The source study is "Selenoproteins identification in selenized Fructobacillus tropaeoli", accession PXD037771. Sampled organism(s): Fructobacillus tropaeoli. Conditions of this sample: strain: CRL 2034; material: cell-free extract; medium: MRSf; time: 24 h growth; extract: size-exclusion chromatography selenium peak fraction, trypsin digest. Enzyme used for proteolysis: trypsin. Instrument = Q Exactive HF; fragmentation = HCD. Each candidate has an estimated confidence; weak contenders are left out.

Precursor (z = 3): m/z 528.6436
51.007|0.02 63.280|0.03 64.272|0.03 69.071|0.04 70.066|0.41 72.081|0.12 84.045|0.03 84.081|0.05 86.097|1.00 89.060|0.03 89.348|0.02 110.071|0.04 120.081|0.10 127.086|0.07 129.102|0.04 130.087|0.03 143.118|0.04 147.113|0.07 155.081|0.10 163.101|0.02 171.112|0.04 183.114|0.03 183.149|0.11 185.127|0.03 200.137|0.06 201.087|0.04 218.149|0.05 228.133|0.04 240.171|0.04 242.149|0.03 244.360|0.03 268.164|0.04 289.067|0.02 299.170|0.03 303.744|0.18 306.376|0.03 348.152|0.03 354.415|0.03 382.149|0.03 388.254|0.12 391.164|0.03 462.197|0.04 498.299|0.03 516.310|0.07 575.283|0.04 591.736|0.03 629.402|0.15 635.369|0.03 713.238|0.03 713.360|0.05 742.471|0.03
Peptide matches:
* LGGFEAIGPILQGLAK: 99%
Modifications: none; Theoretical neutral mass: 1582.9083 Da; Error: +0.4 ppm; Intensity explained: 72%; Bond coverage: 9 of 15; From protein: Phosphate acetyltransferase (FTRO_0012470, A0A3F3H7Z1); Location: 285-300; Species: Fructobacillus tropaeoli; Observed mass: 1582.909 Da
Peak identities: y1 147.113; y2 218.149; y4 388.254; y5 516.310; y6 629.402; y7 742.471; b2 171.112; b3 228.133; b6 575.283; y1-18 129.102; y1-17 130.087; a2 143.118; a3 200.137; int. GP-28 127.086; int. GP 155.081; int. AI 185.127; int. EA 201.087; int. LQ 242.149; int. IGP 268.164; int. LQG 299.170; int. FEA 348.152; imm(P) 70.066; imm(E-18) 84.045; imm(K-17) 84.081; imm(L/I) 86.097; imm(F) 120.081